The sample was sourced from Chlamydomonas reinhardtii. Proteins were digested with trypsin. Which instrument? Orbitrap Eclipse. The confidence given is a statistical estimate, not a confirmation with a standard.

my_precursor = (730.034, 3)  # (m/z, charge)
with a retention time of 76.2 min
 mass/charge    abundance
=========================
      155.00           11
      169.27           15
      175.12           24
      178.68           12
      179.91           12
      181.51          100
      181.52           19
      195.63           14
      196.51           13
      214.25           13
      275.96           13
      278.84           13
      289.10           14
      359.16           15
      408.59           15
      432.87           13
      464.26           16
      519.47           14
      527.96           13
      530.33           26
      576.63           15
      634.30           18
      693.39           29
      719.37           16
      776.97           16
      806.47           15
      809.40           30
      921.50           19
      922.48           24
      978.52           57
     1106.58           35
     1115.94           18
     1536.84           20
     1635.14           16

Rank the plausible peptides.
NVHLVMDLC[Carbamidomethyl]QGDLYELLR (prob. 99%)

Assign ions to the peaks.
y1 at 175.12, internal C[Carbamidomethyl]Q at 289.10, b4 at 464.26, y4 at 530.33, b11++ at 634.30, y5 at 693.39, y6 at 806.47, b7 at 809.40, y7 at 921.50, b8 at 922.48, y8 at 978.52, y9 at 1106.58

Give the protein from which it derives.
Calmodulin (CHLRE_01g003524v5, A0A2K3E512), residues 239 to 256; number of other genes with the same peptide: 1.